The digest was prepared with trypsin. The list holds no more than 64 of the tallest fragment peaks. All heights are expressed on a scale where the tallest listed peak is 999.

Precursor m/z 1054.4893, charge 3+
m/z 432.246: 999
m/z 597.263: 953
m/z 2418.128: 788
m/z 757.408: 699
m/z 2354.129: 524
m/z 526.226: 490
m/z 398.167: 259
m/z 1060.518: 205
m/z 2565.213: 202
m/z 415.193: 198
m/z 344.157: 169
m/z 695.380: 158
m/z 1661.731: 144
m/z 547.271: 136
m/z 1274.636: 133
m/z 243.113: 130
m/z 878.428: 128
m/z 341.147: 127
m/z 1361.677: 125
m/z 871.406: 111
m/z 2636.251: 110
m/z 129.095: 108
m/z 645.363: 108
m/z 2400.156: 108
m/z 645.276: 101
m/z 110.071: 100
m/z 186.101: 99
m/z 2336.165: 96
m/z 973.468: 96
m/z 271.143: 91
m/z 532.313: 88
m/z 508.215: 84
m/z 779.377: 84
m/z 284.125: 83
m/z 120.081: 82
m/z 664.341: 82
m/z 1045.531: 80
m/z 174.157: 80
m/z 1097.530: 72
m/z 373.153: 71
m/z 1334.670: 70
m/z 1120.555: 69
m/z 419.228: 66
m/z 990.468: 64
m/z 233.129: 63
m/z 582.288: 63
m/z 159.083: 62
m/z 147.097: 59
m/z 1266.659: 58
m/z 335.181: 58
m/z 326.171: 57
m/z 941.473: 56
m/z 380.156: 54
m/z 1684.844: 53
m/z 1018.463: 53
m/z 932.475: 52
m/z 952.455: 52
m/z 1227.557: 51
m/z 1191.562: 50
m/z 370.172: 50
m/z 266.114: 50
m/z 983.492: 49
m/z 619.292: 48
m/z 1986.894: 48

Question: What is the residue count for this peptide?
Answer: Peptide length = 29 residues.

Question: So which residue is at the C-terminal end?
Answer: The residue is lysine (K).

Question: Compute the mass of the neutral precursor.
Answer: Computed: 3160.446 Da. Method: (m/z − 1.00728) × 3.

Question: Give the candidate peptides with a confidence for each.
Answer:
* [Gln->pyro-Glu]-QATGGQAFPQM[Oxidation]VFDHWSTLSTDPLDPSTK, probability 99%

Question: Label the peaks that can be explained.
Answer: 432.246 y4+; 597.263 b7+; 2418.128 y21+; 757.408 y7+; 2354.129 y21-CH4SO+; 526.226 b6+; 398.167 b5+; 1060.518 y10+; 2565.213 y22+; 344.157 int(TGGQ); 547.271 y5+; 1274.636 y12+; 341.147 b4+; 1361.677 y13+; 2636.251 y23+; 110.071 immonium H; 508.215 b6-H2O+; 284.125 b3+; 120.081 immonium F; 373.153 int(PQM[Oxidation]); 326.171 int(DPL); 380.156 b5-H2O+; 370.172 a5+; 266.114 b3-H2O+; 619.292 int(PQM[Oxidation]VF)